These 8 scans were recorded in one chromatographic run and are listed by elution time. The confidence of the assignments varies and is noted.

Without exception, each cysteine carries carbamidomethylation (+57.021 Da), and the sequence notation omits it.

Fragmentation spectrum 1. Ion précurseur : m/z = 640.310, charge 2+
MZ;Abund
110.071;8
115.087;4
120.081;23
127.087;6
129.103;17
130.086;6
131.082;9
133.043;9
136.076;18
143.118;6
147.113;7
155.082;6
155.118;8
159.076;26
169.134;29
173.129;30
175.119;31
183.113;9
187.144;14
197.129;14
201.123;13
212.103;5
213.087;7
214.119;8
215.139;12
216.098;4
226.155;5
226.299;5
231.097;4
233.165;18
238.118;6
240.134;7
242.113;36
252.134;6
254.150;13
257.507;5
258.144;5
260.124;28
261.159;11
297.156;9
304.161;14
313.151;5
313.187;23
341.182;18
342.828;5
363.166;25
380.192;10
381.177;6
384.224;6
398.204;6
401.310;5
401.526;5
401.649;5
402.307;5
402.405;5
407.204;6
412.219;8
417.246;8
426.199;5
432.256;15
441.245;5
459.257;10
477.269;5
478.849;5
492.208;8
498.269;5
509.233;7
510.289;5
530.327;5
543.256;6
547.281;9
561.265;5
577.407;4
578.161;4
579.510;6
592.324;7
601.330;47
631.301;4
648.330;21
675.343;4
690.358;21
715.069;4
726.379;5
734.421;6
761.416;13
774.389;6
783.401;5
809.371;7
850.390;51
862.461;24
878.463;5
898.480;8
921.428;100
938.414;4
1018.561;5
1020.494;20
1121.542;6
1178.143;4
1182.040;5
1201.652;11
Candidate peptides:
1. TGTVACCLIER (0.99)
Species: Phaffia rhodozyma | Precursor neutral mass: 1278.605 Da
Assigned peaks: 175.119 -> y1 | 304.161 -> y2 | 417.246 -> y3 | 530.327 -> y4 | 690.358 -> y5 | 850.390 -> y6 | 921.428 -> y7 | 1020.494 -> y8 | 1121.542 -> y9 | 159.076 -> b2 | 260.124 -> b3 | 242.113 -> b3-H2O | 341.182 -> b4-H2O | 412.219 -> b5-H2O | 131.082 -> a2 | 631.301 -> precursor-H2O^2+ | 240.134 -> internal GTV-H2O | 258.144 -> internal GTV | 133.043 -> immonium C(cam)

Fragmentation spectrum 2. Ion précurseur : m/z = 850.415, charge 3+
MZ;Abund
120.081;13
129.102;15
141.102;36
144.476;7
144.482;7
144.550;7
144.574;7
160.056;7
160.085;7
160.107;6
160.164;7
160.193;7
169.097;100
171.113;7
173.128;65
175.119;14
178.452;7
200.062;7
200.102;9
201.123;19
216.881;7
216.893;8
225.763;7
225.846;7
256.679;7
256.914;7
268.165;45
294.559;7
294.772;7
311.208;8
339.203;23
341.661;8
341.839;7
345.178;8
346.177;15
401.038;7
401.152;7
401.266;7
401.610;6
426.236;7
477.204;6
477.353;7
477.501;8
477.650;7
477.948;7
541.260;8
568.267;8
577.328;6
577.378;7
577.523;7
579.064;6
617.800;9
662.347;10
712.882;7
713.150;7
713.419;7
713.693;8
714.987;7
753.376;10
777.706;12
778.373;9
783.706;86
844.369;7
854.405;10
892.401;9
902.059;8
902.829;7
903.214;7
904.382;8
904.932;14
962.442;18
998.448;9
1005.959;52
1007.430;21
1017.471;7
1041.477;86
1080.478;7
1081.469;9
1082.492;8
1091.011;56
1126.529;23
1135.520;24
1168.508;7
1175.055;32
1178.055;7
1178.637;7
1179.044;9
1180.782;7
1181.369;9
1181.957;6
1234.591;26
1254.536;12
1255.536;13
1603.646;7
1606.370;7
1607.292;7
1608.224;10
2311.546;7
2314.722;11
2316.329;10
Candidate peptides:
1. TVPAVASDTSDATVVKDDDETAVSR (0.99)
Species: Phaffia rhodozyma | Precursor neutral mass: 2548.223 Da
Assigned peaks: 175.119 -> y1 | 662.347 -> y6 | 892.401 -> y8 | 1007.430 -> y9 | 1135.520 -> y10 | 568.267 -> y10^2+ | 1234.591 -> y11 | 617.800 -> y11^2+ | 753.376 -> y14^2+ | 854.405 -> y16^2+ | 904.932 -> y17^2+ | 962.442 -> y18^2+ | 1005.959 -> y19^2+ | 1041.477 -> y20^2+ | 1091.011 -> y21^2+ | 1126.529 -> y22^2+ | 1175.055 -> y23^2+ | 783.706 -> y23^3+ | 201.123 -> b2 | 1082.492 -> y21-NH3^2+ | 1179.044 -> b24-H2O^2+ | 173.128 -> a2 | 268.165 -> internal VPA | 339.203 -> internal PAVA | 426.236 -> internal PAVAS | 541.260 -> internal PAVASD

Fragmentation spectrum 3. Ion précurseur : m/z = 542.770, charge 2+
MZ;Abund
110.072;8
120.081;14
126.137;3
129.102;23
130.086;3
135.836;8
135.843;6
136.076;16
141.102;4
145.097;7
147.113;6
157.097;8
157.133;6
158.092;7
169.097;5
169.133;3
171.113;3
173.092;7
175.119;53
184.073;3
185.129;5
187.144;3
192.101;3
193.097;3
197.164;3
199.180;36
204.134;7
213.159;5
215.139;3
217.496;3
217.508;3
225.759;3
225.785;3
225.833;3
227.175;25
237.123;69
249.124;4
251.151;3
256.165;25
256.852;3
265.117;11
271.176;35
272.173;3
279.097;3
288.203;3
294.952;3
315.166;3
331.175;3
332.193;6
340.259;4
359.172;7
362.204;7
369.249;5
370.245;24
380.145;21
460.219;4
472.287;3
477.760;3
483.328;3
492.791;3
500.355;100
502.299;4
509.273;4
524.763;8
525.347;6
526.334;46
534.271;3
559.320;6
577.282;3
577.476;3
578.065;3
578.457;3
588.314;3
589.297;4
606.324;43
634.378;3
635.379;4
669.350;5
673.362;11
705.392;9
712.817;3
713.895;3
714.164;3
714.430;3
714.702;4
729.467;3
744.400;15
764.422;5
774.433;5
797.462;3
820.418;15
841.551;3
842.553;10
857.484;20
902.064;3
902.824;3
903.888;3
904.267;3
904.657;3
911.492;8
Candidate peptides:
1. TYDVPFNTK (0.99)
Species: Phaffia rhodozyma | Precursor neutral mass: 1083.525 Da
Assigned peaks: 147.113 -> y1 | 362.204 -> y3 | 509.273 -> y4 | 606.324 -> y5 | 705.392 -> y6 | 820.418 -> y7 | 265.117 -> b2 | 380.145 -> b3 | 129.102 -> y1-H2O | 130.086 -> y1-NH3 | 588.314 -> y5-H2O | 589.297 -> y5-NH3 | 237.123 -> a2 | 359.172 -> internal PFN | 460.219 -> internal PFNT | 120.081 -> immonium F | 136.076 -> immonium Y

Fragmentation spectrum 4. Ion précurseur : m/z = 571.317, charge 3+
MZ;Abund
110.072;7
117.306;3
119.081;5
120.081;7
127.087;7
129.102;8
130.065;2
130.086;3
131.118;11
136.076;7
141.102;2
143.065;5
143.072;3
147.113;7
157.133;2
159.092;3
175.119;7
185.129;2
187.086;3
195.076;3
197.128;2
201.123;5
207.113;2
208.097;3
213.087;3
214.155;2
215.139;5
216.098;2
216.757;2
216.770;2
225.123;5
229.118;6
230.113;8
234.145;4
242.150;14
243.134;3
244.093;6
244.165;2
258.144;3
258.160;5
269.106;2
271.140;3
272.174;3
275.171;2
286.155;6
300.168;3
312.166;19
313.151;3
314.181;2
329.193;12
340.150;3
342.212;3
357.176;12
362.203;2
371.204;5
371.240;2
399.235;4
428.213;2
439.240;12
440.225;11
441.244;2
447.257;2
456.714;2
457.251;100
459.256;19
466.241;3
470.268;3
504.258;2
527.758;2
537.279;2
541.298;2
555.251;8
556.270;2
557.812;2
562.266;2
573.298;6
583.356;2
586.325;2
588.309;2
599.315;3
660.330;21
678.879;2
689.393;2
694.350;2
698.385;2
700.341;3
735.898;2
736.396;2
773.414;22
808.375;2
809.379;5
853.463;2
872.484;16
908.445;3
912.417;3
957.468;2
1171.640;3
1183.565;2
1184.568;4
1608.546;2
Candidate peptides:
1. LQDLAGK[GG]VLSNPSQK (0.99)
Species: Phaffia rhodozyma | Precursor neutral mass: 1710.929 Da
Assigned peaks: 147.113 -> y1 | 275.171 -> y2 | 362.203 -> y3 | 459.256 -> y4 | 573.298 -> y5 | 660.330 -> y6 | 773.414 -> y7 | 872.484 -> y8 | 557.812 -> y9^2+ | 1171.640 -> y10 | 586.325 -> y10^2+ | 735.898 -> y13^2+ | 242.150 -> b2 | 357.176 -> b3 | 541.298 -> b5 | 129.102 -> y1-H2O | 130.086 -> y1-NH3 | 258.144 -> y2-NH3 | 441.244 -> y4-H2O | 556.270 -> y5-NH3 | 225.123 -> b2-NH3 | 340.150 -> b3-NH3 | 214.155 -> a2 | 313.151 -> internal PSQ | 371.204 -> internal AGK[GG] | 399.235 -> internal GK[GG]V | 428.213 -> internal QDLA | 470.268 -> internal AGK[GG]V | 736.396 -> y13^2+ iso1

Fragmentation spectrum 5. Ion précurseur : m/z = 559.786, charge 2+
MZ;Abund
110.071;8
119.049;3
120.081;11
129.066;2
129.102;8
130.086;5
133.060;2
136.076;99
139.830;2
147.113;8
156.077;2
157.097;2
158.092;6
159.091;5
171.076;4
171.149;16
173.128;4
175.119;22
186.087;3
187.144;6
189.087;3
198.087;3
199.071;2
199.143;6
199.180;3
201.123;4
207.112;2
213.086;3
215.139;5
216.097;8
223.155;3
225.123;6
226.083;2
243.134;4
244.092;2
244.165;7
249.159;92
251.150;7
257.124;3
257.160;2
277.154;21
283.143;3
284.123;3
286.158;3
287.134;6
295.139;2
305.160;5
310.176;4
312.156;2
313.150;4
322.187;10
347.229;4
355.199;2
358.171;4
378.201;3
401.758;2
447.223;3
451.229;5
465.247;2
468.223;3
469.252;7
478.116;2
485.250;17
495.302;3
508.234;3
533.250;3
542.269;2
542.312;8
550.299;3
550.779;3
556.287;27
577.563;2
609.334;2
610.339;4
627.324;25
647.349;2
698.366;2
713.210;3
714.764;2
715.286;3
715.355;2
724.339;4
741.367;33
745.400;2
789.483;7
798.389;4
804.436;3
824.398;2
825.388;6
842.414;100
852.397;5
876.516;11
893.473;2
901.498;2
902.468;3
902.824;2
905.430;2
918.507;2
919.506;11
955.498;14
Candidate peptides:
1. YLTNAAYFR (0.99)
Species: Phaffia rhodozyma | Precursor neutral mass: 1117.557 Da
Assigned peaks: 175.119 -> y1 | 322.187 -> y2 | 485.250 -> y3 | 556.287 -> y4 | 627.324 -> y5 | 741.367 -> y6 | 842.414 -> y7 | 955.498 -> y8 | 277.154 -> b2 | 378.201 -> b3 | 158.092 -> y1-NH3 | 305.160 -> y2-NH3 | 468.223 -> y3-NH3 | 724.339 -> y6-NH3 | 824.398 -> y7-H2O | 825.388 -> y7-NH3 | 469.252 -> y8-H2O^2+ | 249.159 -> a2 | 550.779 -> precursor-H2O^2+ | 186.087 -> internal NA | 187.144 -> internal LT-CO | 198.087 -> internal TN-H2O | 215.139 -> internal LT | 216.097 -> internal TN | 257.124 -> internal NAA | 287.134 -> internal TNA | 358.171 -> internal TNAA | 120.081 -> immonium F | 136.076 -> immonium Y

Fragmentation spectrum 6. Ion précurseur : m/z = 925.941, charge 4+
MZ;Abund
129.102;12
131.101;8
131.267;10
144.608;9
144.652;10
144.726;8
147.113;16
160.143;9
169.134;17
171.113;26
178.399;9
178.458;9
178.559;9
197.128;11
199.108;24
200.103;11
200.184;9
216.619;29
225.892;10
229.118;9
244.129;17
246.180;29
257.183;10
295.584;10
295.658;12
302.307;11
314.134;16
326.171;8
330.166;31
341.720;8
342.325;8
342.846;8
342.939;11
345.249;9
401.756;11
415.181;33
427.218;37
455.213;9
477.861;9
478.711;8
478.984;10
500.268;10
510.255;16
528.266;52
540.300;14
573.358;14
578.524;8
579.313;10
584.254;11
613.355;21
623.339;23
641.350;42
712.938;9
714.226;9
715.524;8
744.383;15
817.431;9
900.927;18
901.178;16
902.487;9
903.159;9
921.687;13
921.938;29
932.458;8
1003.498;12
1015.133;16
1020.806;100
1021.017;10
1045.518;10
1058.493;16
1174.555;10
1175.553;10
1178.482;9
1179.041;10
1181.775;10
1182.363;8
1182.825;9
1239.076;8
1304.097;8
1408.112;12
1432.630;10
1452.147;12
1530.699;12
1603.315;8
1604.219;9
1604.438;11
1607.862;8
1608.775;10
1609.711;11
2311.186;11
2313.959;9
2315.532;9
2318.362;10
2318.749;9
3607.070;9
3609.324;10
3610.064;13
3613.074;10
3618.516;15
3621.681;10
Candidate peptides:
1. TPTDLIPVEEEEEETKEEDNK[GG]KADEDEVVVK (0.60)
2. TPTDLIPVEEEEEETKEEDNKK[GG]ADEDEVVVK (0.35)
Positional isomers that this scan does not fully resolve.
Species: Phaffia rhodozyma | Precursor neutral mass: 3699.735 Da
Assigned peaks (top candidate): 147.113 -> y1 | 246.180 -> y2 | 345.249 -> y3 | 573.358 -> y5 | 817.431 -> y7 | 932.458 -> y8 | 1003.498 -> y9 | 744.383 -> y12^2+ | 1045.518 -> y17^2+ | 1174.555 -> y19^2+ | 1239.076 -> y20^2+ | 1432.630 -> y23^2+ | 1530.699 -> y25^2+ | 1020.806 -> y25^3+ | 1058.493 -> y26^3+ | 199.108 -> b2 | 415.181 -> b4 | 528.266 -> b5 | 641.350 -> b6 | 129.102 -> y1-H2O | 921.938 -> y15-H2O^2+ | 510.255 -> b5-H2O | 623.339 -> b6-H2O | 171.113 -> a2 | 500.268 -> a5 | 613.355 -> a6 | 921.687 -> precursor-NH3^4+ | 314.134 -> internal PTD | 326.171 -> internal PVE | 330.166 -> internal TDL | 427.218 -> internal PTDL | 455.213 -> internal PVEE | 540.300 -> internal PTDLI | 584.254 -> internal PVEEE

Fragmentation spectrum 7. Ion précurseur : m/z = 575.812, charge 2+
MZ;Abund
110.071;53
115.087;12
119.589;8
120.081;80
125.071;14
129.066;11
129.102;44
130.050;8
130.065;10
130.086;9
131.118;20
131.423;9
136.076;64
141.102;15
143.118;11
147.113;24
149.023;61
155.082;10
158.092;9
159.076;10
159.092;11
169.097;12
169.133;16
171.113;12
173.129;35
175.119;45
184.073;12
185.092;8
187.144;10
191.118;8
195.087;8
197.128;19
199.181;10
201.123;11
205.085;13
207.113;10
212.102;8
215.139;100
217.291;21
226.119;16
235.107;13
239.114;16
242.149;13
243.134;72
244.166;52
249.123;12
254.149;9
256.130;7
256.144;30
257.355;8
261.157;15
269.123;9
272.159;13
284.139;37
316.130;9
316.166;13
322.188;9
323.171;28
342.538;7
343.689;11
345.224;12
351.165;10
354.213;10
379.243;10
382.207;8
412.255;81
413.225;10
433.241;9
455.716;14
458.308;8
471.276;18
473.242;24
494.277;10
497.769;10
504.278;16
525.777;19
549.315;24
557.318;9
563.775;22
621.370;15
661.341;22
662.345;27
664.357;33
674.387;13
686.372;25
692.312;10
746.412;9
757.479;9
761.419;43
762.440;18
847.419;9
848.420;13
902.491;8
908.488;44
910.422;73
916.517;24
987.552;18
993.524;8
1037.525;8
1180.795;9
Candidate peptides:
1. LEFSVYPAPK (0.99)
Species: Phaffia rhodozyma | Precursor neutral mass: 1149.609 Da
Assigned peaks: 147.113 -> y1 | 244.166 -> y2 | 412.255 -> y4 | 674.387 -> y6 | 761.419 -> y7 | 908.488 -> y8 | 1037.525 -> y9 | 243.134 -> b2 | 129.102 -> y1-H2O | 130.086 -> y1-NH3 | 215.139 -> a2 | 120.081 -> immonium F | 136.076 -> immonium Y

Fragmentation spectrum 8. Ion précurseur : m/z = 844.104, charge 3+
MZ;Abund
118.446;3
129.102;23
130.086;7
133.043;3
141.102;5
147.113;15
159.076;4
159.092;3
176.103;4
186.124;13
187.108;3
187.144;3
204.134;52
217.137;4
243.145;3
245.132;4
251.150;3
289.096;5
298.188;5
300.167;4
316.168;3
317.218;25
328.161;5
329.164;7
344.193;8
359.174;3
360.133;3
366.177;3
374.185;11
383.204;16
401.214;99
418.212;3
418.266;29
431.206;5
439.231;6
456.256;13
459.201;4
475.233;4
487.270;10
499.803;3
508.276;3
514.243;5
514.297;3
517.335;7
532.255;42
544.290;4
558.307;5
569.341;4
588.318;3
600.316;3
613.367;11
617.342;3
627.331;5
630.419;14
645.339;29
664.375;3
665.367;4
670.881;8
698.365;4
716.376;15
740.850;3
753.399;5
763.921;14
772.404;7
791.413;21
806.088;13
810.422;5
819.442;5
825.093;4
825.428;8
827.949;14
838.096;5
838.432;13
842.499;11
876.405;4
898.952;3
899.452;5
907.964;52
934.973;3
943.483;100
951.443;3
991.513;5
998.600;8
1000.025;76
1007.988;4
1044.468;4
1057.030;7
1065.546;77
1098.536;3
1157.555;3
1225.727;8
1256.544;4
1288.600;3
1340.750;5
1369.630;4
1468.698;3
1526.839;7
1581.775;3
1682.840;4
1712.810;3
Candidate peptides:
1. TGK[GG]MLACQWDNIRPDIVTLGK (0.99)
Species: Phaffia rhodozyma | Precursor neutral mass: 2529.290 Da
Assigned peaks: 147.113 -> y1 | 204.134 -> y2 | 317.218 -> y3 | 418.266 -> y4 | 517.335 -> y5 | 630.419 -> y6 | 842.499 -> y8 | 998.600 -> y9 | 499.803 -> y9^2+ | 1225.727 -> y11 | 613.367 -> y11^2+ | 1340.750 -> y12 | 670.881 -> y12^2+ | 1526.839 -> y13 | 763.921 -> y13^2+ | 827.949 -> y14^2+ | 907.964 -> y15^2+ | 943.483 -> y16^2+ | 1000.025 -> y17^2+ | 1065.546 -> y18^2+ | 791.413 -> y19^3+ | 810.422 -> y20^3+ | 159.076 -> b2 | 401.214 -> b3 | 532.255 -> b4 | 645.339 -> b5 | 716.376 -> b6 | 876.405 -> b7 | 129.102 -> y1-H2O | 130.086 -> y1-NH3 | 186.124 -> y2-H2O | 187.108 -> y2-NH3 | 819.442 -> y14-NH3^2+ | 898.952 -> y15-H2O^2+ | 899.452 -> y15-NH3^2+ | 934.973 -> y16-NH3^2+ | 991.513 -> y17-NH3^2+ | 383.204 -> b3-H2O | 514.243 -> b4-H2O | 627.331 -> b5-H2O | 698.365 -> b6-H2O | 1098.536 -> b18-H2O^2+ | 617.342 -> a5 | 838.096 -> precursor-H2O^3+ | 838.432 -> precursor-NH3^3+ | 217.137 -> internal ML-CO | 245.132 -> internal ML | 289.096 -> internal CQ | 300.167 -> internal GK[GG] | 316.168 -> internal MLA | 360.133 -> internal ACQ | 374.185 -> internal K[GG]M | 431.206 -> internal GK[GG]M | 487.270 -> internal K[GG]ML | 544.290 -> internal GK[GG]ML | 558.307 -> internal K[GG]MLA | 133.043 -> immonium C(cam) | 159.092 -> immonium W

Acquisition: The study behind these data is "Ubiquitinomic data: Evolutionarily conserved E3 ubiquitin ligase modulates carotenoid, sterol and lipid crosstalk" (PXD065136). Sample from Phaffia rhodozyma. The study asks how the E3 ubiquitin ligase PTR1 regulates carotenoid, sterol and lipid metabolism in the astaxanthin-producing yeast Xanthophyllomyces dendrorhous. Ubiquitinated peptides from wild-type strain CBS 6938 cells were compared with those from a PTR1-disrupted mutant. Protease used: trypsin. The instrument was Q Exactive HF-X, and the fragmentation method was HCD.